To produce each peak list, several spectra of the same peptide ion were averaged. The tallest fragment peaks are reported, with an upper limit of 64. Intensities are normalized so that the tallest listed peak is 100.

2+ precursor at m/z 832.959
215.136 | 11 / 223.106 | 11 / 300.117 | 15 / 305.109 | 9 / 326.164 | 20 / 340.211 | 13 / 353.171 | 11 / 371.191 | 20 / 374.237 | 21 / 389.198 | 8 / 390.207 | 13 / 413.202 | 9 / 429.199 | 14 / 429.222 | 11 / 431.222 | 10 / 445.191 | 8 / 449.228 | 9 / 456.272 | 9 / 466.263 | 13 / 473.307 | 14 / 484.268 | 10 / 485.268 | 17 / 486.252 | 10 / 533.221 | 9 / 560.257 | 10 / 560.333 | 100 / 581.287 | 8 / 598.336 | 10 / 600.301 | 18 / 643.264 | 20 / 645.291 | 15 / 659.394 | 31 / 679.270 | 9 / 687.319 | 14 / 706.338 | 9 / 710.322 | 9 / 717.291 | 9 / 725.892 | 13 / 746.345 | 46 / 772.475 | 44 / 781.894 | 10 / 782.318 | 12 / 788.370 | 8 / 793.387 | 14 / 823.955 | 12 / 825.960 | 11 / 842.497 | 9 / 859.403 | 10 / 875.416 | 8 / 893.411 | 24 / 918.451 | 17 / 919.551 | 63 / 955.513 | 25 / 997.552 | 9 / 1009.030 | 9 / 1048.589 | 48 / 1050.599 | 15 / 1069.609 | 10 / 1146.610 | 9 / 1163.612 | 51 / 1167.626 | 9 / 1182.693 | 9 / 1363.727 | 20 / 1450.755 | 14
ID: TLSSLDEFLVSVGAVK (prob. 0.99)
Mods: none; Chemical formula: C75H125N17O25; Calculated monoisotopic mass: 1663.9033 Da
Peak annotations:
215.136 | 11 <b2> / 223.106 | 11 <n/a> / 300.117 | 15 <n/a> / 305.109 | 9 <n/a> / 326.164 | 20 <n/a> / 340.211 | 13 <n/a> / 353.171 | 11 <n/a> / 371.191 | 20 <b4-H2O> / 374.237 | 21 <y4> / 389.198 | 8 <b4> / 390.207 | 13 <n/a> / 413.202 | 9 <n/a> / 429.199 | 14 <n/a> / 429.222 | 11 <n/a> / 431.222 | 10 <n/a> / 445.191 | 8 <int(SLDE)> / 449.228 | 9 <n/a> / 456.272 | 9 <y5-NH3> / 466.263 | 13 <n/a> / 473.307 | 14 <y5> / 484.268 | 10 <b5-H2O> / 485.268 | 17 <n/a> / 486.252 | 10 <n/a> / 533.221 | 9 <n/a> / 560.257 | 10 <n/a> / 560.333 | 100 <y6> / 581.287 | 8 <n/a> / 598.336 | 10 <n/a> / 600.301 | 18 <n/a> / 643.264 | 20 <n/a> / 645.291 | 15 <n/a> / 659.394 | 31 <y7> / 679.270 | 9 <n/a> / 687.319 | 14 <n/a> / 706.338 | 9 <n/a> / 710.322 | 9 <n/a> / 717.291 | 9 <n/a> / 725.892 | 13 <n/a> / 746.345 | 46 <b7> / 772.475 | 44 <y8> / 781.894 | 10 <n/a> / 782.318 | 12 <n/a> / 788.370 | 8 <n/a> / 793.387 | 14 <n/a> / 823.955 | 12 <n/a> / 825.960 | 11 <n/a> / 842.497 | 9 <n/a> / 859.403 | 10 <n/a> / 875.416 | 8 <n/a> / 893.411 | 24 <b8> / 918.451 | 17 <n/a> / 919.551 | 63 <y9> / 955.513 | 25 <n/a> / 997.552 | 9 <n/a> / 1009.030 | 9 <n/a> / 1048.589 | 48 <y10> / 1050.599 | 15 <n/a> / 1069.609 | 10 <n/a> / 1146.610 | 9 <n/a> / 1163.612 | 51 <y11> / 1167.626 | 9 <n/a> / 1182.693 | 9 <n/a> / 1363.727 | 20 <y13> / 1450.755 | 14 <y14>

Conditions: Sampled organism(s): Zea mays. The fragmentation method was CID.